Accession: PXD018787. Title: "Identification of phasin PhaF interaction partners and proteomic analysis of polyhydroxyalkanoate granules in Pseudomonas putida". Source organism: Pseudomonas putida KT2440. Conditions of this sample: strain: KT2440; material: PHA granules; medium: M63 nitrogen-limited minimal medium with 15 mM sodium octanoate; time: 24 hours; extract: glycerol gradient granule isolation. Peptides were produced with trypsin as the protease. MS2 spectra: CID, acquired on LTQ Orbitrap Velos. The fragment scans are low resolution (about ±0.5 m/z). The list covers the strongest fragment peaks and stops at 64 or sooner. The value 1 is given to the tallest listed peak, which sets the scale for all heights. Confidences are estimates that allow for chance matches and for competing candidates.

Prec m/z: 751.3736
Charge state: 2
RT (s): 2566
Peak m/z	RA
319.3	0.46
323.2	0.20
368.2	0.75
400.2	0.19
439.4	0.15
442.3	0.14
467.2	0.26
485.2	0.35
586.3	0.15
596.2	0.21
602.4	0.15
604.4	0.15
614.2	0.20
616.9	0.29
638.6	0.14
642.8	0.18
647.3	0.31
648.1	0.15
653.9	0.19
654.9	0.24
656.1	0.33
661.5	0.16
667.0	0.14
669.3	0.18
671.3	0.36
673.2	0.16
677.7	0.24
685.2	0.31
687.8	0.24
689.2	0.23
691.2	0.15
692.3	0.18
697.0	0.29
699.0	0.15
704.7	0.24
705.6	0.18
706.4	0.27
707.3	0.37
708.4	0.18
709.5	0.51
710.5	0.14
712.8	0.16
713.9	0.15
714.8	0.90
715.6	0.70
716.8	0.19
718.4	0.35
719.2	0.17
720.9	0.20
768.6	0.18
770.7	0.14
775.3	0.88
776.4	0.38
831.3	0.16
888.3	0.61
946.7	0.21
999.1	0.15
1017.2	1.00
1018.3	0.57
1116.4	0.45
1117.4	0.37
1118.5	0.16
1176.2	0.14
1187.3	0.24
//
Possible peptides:
* EGGAAVELGATNIDGK, probability 0.99
Modified residues: none
Formula: C62H104N18O25
Error: -6.2 ppm
Matched intensity: 40%
Backbone bonds with an ion: 7 of 15
From protein: Outer membrane ferripyoverdine receptor FpvA, TonB-dependent (fpvA, Q88F81)
Residues: 114-129
Organism: Pseudomonas putida
Measured neutral mass: 1500.733 Da
Matched peaks: 319.3 is y3, 368.2 is b5-H2O, 467.2 is b6-H2O, 485.2 is b6, 586.3 is a7, 596.2 is b7-H2O, 614.2 is b7, 647.3 is y6, 718.4 is y7, 775.3 is y8, 776.4 is y8 13C, 888.3 is y9, 1017.2 is y10, 1018.3 is y10 13C, 1116.4 is y11, 1117.4 is y11 13C